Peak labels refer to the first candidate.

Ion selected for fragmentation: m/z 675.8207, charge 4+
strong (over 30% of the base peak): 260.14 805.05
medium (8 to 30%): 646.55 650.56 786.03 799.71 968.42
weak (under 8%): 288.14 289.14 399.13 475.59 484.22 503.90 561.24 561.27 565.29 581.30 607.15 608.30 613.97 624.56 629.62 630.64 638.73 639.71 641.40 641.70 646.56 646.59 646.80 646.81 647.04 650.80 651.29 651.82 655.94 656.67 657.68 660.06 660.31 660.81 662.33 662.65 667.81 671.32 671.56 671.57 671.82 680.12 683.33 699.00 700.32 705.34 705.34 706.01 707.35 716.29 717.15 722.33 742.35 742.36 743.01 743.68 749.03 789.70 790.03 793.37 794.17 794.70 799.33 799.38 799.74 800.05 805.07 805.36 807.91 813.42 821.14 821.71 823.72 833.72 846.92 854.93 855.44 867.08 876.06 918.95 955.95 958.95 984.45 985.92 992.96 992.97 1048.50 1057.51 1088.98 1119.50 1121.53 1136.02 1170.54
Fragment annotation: a2 at 260.14, b2 at 288.14, y8++ at 484.22, y16+++ at 662.33, prec-H2O++++ at 671.32, prec-NH3++++ at 671.56, prec-H2O++++ isotope at 671.57, prec-H2O++++ 2nd isotope at 671.82, y11++ at 683.33, y17+++ at 705.34, b6 at 716.29, y19+++ at 786.03, y6 at 799.33, y20+++ at 805.05, y14++ at 854.93, y21+++ at 867.08, y16-NH3++ at 984.45, y16++ at 992.97, y17-H2O++ at 1048.50, y17++ at 1057.51, y18++ at 1121.53
Call: TWGNQEFEQSKRKNPAMYENDK (high)
Elemental formula: C116H174N34O39S
Calculated monoisotopic mass: 2699.2398 Da
Precursor mass error: +5.1 ppm
Intensity explained: 39%
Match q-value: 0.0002
Protein: Cytochrome b-c1 complex subunit 8 (Uqcrq, Q9CQ69)
Protein's organism: Mus musculus

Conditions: The sample derives from Mus musculus. Sample conditions: material: liver; extract: endogenous peptide extract. No protease was used to prepare these peptides. Note that the instrument was timsTOF HT.